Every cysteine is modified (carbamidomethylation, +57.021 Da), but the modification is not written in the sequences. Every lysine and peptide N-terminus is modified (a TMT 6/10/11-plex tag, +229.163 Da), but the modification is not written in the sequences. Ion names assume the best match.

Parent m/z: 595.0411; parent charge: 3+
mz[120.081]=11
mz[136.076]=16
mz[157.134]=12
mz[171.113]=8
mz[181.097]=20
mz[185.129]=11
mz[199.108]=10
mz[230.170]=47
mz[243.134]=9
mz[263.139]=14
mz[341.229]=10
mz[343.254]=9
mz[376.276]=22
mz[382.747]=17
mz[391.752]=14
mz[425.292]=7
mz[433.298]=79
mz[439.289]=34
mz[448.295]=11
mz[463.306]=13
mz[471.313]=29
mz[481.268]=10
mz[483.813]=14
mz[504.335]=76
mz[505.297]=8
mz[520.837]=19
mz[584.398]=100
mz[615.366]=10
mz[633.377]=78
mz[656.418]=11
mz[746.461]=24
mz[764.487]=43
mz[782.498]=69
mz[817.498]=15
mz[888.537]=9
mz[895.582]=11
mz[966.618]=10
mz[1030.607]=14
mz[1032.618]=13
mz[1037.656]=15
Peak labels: 376.276 -> y1 | 433.298 -> y2 | 504.335 -> y3 | 633.377 -> y4 | 746.461 -> y5 | 817.498 -> y6 | 888.537 -> y7 | 471.313 -> b3 | 584.398 -> b4 | 782.498 -> b6 | 895.582 -> b7 | 966.618 -> b8 | 1037.656 -> b9 | 615.366 -> y4-18 | 764.487 -> b6-18 | 157.134 -> internal IA-28 | 171.113 -> internal GL | 181.097 -> internal PT-18 | 185.129 -> internal IA | 199.108 -> internal PT | 243.134 -> internal IE | 230.170 -> intact tag
First choice: AGLLPTIAAIEAGK 99%
Molecular formula: C76[13C]8H145N17[15N]2O22 | Share of listed intensity explained: 74% | Backbone bonds with an ion: 10 of 13 | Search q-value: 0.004 | Specificity: one end was not made by the enzyme

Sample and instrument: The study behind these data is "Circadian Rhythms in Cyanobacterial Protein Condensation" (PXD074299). The sample material stems from Synechococcus elongatus PCC 7942 = FACHB-805. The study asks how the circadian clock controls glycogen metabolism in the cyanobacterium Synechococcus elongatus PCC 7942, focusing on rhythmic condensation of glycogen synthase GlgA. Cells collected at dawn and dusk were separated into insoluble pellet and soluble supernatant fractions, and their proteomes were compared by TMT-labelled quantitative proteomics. Conditions of this sample: strain: PCC 7942; time: dusk; extract: soluble supernatant fraction. The digesting enzyme was trypsin. Peptides were fragmented with HCD and the spectra were recorded on Orbitrap Fusion Lumos.